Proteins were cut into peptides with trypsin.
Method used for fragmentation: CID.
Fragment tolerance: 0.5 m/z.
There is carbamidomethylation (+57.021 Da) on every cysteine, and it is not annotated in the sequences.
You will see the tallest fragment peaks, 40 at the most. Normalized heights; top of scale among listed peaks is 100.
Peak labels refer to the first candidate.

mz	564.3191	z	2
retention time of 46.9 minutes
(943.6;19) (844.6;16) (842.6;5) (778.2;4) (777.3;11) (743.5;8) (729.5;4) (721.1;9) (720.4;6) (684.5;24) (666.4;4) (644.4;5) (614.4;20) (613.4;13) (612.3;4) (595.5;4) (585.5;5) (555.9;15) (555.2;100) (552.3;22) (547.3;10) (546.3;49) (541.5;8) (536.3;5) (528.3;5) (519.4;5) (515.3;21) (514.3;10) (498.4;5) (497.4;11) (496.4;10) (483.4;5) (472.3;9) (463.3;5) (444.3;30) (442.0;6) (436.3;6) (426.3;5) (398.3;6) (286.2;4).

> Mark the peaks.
{"y2": 286.2, "y4": 444.3, "y5": 515.3, "y6": 614.4, "y7": 743.5, "y8": 844.6, "y9^2": 472.3, "b5": 514.3, "b6": 613.4, "b7": 684.5, "b9": 842.6, "y4-H2O": 426.3, "y5-H2O": 497.4, "b5-H2O": 496.4, "b6-H2O": 595.5, "b7-H2O": 666.4, "a6": 585.5, "y9 or b10": 943.6, "precursor-H2O^2": 555.2}

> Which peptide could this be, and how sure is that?
AIVTEVAGTTR[Label:13C(6)15N(4)] (confident)

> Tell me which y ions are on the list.
y2, y4, y5, y6, y7, y8 and y9.

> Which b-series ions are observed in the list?
b5, b6, b7 and b9.

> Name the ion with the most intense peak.
The signal at m/z 555.2 is annotated precursor-H2O^2: the whole peptide after loss of water.

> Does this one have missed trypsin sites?
The peptide contains none.